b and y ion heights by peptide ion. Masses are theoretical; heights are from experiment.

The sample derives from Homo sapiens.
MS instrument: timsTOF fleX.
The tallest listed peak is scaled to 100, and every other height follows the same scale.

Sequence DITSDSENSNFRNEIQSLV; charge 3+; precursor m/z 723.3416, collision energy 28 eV
318.202|81 <y3>
446.261|62 <y4>
559.345|38 <y5>
619.257|73 <b6>
683.797|54 <b12^2+>
748.300|48 <b7>
775.384|37 <y13^2+>
805.340|72 <b14^2+>
818.900|48 <y14^2+>
861.882|100 <b15^2+>
876.413|72 <y15^2+>
919.929|96 <y16^2+>
925.911|59 <b16^2+>
949.375|29 <b9>
969.427|56 <b17^2+>
970.453|53 <y17^2+>
1025.969|73 <b18^2+>

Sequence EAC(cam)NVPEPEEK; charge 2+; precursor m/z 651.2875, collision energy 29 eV
361.118|63 <b3>
475.161|32 <b4>
502.251|67 <y4>
574.229|22 <b5>
631.293|38 <y5>
671.282|11 <b6>
728.346|100 <y6>
800.324|5 <b7>
827.415|48 <y7>
941.457|33 <y8>
1026.420|19 <b9>
1101.488|33 <y9>

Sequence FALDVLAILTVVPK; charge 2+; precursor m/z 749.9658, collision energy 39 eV
219.113|54 <b2>
244.166|40 <y2>
332.197|44 <b3>
343.234|31 <y3>
442.302|36 <y4>
447.224|39 <b4>
543.350|24 <y5>
546.292|53 <b5>
656.434|24 <y6>
659.376|29 <b6>
730.413|60 <b7>
769.518|44 <y7>
840.555|100 <y8>
843.497|24 <b8>
953.639|38 <y9>
956.582|11 <b9>
1052.708|18 <y10>
1057.629|22 <b10>
1167.735|33 <y11>
1280.819|10 <y12>

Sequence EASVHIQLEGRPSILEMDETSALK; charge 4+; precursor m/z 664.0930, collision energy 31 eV
418.266|22 <y4>
519.314|75 <y5>
568.779|55 <y10^2+>
648.356|41 <y6>
759.407|62 <b14^2+>
763.383|100 <y7>
765.389|63 <b7>
823.925|74 <y15^2+>
880.471|35 <b16^2+>
888.446|49 <y16^2+>
894.424|35 <y8>
944.988|59 <y17^2+>
1023.466|40 <y9>
1065.559|53 <y19^2+>
1136.550|45 <y10>

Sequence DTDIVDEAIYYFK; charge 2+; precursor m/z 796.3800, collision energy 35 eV
294.181|89 <y2>
332.109|98 <b3>
445.193|100 <b4>
457.245|54 <y3>
544.261|58 <b5>
620.308|57 <y4>
659.288|55 <b6>
733.392|56 <y5>
788.331|59 <b7>
804.429|80 <y6>
859.368|28 <b8>
933.472|13 <y7>
972.452|49 <b9>
1048.499|81 <y8>
1147.567|98 <y9>
1298.579|77 <b11>
1375.678|58 <y11>

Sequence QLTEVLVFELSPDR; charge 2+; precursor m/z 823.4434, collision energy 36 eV
343.198|43 <b3>
387.199|84 <y3>
474.231|100 <y4>
571.309|76 <b5>
587.315|75 <y5>
684.393|19 <b6>
716.357|93 <y6>
783.461|40 <b7>
863.426|74 <y7>
962.494|65 <y8>
1075.578|94 <y9>
1172.656|19 <b10>
1259.688|18 <b11>
1303.689|79 <y11>
1404.737|43 <y12>